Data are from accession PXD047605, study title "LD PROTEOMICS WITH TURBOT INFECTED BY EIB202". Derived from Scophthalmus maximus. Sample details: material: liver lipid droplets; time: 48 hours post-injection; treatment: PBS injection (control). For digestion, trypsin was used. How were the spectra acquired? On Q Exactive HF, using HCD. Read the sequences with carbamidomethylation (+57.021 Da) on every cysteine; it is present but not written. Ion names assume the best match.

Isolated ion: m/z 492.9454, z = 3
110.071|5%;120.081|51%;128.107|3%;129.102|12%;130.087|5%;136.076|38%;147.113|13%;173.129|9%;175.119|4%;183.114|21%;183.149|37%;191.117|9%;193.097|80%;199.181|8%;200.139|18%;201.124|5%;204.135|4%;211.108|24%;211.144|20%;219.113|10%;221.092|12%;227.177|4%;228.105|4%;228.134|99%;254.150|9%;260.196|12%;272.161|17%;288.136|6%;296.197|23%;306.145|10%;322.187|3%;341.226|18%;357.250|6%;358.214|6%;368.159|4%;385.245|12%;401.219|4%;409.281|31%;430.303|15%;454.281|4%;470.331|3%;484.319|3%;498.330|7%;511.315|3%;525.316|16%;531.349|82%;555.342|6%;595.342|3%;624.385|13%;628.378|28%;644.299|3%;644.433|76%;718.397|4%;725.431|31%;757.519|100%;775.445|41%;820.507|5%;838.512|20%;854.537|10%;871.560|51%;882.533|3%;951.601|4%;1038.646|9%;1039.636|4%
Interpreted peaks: {"y1": 147.11, "y2": 204.14, "y4": 454.28, "y5": 525.32, "y6": 624.39, "y7": 725.43, "y8": 838.51, "y9": 951.60, "y10": 1038.65, "y11(2+)": 555.34, "b2": 221.09, "b3": 368.16, "y1-H2O": 129.10, "y1-NH3": 130.09, "y8-H2O": 820.51, "a2": 193.10, "int. ASL-H2O": 254.15, "int. ASL": 272.16, "int. FAS-H2O": 288.14, "int. FAS": 306.15, "int. ALH": 322.19, "int. ASLL": 385.25, "imm(H)": 110.07, "imm(F)": 120.08, "imm(Y)": 136.08}
Sequences that fit:
- GYFASLLTVALHGK: confident
Modified residues: none | Formula: C70H109N17O18 | Monoisotopic mass: 1475.8136 Da | Error: +0.5 ppm | Matched intensity: 32% | Backbone bonds with an ion: 11 of 13 | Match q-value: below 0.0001
Another precursor seems to contribute: LNLLTGLLK, 2+, precursor 492.83. Ions: b2 228.13, y2 260.20, y4 430.30, y5 531.35, y6 644.43, y7 757.52, y8 871.56